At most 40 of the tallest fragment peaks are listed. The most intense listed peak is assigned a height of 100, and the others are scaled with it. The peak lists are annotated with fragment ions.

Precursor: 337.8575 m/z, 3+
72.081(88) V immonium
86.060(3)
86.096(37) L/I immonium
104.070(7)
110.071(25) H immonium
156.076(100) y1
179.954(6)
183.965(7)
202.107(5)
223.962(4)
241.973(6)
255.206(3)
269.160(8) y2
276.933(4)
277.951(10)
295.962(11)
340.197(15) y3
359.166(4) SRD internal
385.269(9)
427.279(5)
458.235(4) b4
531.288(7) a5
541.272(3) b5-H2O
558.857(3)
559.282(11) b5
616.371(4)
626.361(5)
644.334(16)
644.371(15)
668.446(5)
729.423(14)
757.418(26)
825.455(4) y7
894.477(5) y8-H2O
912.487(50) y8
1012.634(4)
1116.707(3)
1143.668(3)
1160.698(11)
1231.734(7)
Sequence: VSRDTIAIH
Probability: 99%
Mods: none
Monoisotopic mass: 1010.5509 Da
Cleavages seen: 7 of 8
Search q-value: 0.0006
Precursor neutral mass: 1010.551 Da

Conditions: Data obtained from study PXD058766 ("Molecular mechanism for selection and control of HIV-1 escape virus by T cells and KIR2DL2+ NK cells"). The study covers Homo sapiens and Human immunodeficiency virus 1. The study examines how HLA-C*12:02-restricted CD8+ T cells select an HIV-1 Pol escape mutant (PolV472A) and how KIR2DL2+ NK cells recognise cells infected with it. HLA class I immunopeptidomes were profiled from CD4.221-C*12:02 cells infected with wild-type NL4-3 or the PolV472A mutant virus, each sample split into odd and even HPLC fraction pools. HLA class I-peptide complexes immunoprecipitated with W6/32 from infected cells, acid-eluted, RP-HPLC pre-fractionated into odd/even pools; nanoLC C18 60 min gradient, Q Exactive HF-X DDA, HCD. Experimental condition: strain: CD4.221-C*12:02; material: B lymphoblastoid cells; treatment: HIV-1 NL4-3 infection; genotype: virus wild type; time: 3 days post infection; extract: HLA class I peptides (W6/32 immunoprecipitation); fraction: odd fraction pool. No enzymatic digestion preceded the measurement of these peptides.